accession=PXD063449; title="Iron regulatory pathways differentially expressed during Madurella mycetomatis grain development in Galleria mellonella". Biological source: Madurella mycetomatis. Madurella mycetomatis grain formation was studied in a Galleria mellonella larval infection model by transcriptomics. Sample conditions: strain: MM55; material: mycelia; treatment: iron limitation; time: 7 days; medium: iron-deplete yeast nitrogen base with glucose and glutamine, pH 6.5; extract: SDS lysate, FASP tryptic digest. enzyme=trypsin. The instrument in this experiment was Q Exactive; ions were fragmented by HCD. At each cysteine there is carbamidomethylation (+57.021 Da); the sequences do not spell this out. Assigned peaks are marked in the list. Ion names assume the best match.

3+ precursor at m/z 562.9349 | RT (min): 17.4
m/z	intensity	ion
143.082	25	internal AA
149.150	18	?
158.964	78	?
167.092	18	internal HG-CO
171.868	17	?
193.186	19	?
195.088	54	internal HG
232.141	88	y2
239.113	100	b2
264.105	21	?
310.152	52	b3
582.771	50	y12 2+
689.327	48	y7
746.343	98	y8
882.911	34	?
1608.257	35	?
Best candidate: THAAAAPPSHGPSASDGR, probability 0.90
Molecular formula: C69H107N25O25; Calculated mass: 1685.7870 Da; Share of listed intensity explained: 70%; Cleavages seen: 6 of 17; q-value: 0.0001; Taxon: Madurella mycetomatis